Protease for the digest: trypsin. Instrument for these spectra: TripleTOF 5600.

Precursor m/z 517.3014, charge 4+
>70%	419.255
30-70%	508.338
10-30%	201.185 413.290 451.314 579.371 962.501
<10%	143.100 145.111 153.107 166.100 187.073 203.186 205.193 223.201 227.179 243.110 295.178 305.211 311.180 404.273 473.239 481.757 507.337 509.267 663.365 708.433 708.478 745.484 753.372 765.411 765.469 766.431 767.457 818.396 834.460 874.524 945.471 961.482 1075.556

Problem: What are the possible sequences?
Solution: [iTRAQ8plex]-NPFGNAGLLLGEAGK[iTRAQ8plex] 99%

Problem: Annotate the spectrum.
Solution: y1 = 451.314 | y2 = 508.338 | y3 = 579.371 | y4 = 708.433 | b1 = 419.255 | b3 = 663.365 | b7 = 962.501 | b7-NH3 = 945.471 | GNA internal = 243.110 | intact tag = 305.211